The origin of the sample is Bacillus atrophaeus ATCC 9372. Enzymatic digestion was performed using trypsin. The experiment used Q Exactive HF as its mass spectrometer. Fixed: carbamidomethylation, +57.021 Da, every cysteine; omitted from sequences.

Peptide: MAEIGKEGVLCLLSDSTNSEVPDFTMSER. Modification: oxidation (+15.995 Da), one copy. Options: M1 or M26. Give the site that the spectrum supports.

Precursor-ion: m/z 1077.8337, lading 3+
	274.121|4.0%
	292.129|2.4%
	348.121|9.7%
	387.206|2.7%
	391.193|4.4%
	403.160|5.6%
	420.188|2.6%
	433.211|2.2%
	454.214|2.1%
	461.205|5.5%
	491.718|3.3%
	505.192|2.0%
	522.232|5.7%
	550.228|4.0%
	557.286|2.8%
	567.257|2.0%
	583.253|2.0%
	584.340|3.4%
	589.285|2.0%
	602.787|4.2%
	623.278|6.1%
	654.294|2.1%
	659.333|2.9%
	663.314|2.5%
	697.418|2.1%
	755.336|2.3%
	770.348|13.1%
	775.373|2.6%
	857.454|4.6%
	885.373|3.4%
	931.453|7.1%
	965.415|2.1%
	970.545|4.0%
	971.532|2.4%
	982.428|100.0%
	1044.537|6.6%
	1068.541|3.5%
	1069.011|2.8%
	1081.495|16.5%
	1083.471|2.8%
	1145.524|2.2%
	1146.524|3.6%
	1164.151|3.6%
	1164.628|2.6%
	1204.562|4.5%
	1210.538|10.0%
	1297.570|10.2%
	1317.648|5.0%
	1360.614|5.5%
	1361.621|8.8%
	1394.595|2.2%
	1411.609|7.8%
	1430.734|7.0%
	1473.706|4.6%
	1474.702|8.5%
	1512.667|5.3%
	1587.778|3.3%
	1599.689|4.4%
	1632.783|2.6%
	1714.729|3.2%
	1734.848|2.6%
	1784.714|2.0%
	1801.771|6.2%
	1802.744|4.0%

M1, not M26, is consistent with y6 at 770.348, y8 at 982.428 and y9 at 1081.495. Site = M1; peptide = M[Oxidation]AEIGKEGVLCLLSDSTNSEVPDFTMSER.

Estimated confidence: secure, 99%
Peak labels: {"y3": 391.193, "y4": 522.232, "y5": 623.278, "y6": 770.348, "y7": 885.373, "y8": 982.428, "y8^2": 491.718, "y9": 1081.495, "y10": 1210.538, "y11": 1297.570, "y12": 1411.609, "y13": 1512.667, "y14": 1599.689, "y15": 1714.729, "b3": 348.121, "b4": 461.205, "b9": 931.453, "b10": 1044.537, "b11": 1204.562, "b11^2": 602.787, "b12": 1317.648, "b12^2": 659.333, "b13": 1430.734, "b15": 1632.783, "y12-NH3": 1394.595, "y16-NH3": 1784.714, "a4": 433.211, "LC internal": 274.121, "LCL internal": 387.206}
Probable co-eluting peptide: QYQFILSQYNLTAECFK, charge 2, m/z 1077.02; its peaks: b2 292.129, b3 420.188, y3 454.214, b4 567.257, y4 583.253, y5 654.294, y6 755.336, y9 1145.524, y11 1360.614, y12 1473.706